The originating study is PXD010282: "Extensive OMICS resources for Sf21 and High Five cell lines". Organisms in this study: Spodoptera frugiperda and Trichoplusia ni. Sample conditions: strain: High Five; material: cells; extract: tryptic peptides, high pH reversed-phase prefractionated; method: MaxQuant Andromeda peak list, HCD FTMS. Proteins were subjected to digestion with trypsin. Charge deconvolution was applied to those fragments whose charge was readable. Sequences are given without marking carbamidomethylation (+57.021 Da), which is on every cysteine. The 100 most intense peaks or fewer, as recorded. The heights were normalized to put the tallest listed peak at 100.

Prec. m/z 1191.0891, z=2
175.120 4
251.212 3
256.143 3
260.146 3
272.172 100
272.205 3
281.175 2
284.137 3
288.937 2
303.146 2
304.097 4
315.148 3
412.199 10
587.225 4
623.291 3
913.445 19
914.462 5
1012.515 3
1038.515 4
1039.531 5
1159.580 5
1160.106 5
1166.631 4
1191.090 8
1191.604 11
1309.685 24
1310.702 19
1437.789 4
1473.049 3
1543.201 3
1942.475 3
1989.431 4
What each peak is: y1 +R (175.120); y2 +P (272.172); y8 (913.445); y9 +V (1012.515); y12 +PTV (1309.685); y13 +K (1437.789); y18(2+) (1039.531); b2 +[+42.0106]-M[+15.9949]N (304.097); b4 +PW (587.225); prec(2+) (1191.090); int(PW-CO) (256.143); int(PW) (284.137); int(PWQ) (412.199)
Best hit: [+42.0106]-M[+15.9949]NPWQQTKPTVVPANPFDPR, 90%
Error: +0.1 ppm
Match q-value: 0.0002
Measured neutral mass: 2380.164 Da
Residues the ladder does not order: M1-N2, P3-W4, Q5-T7, P9-V11, P13-D18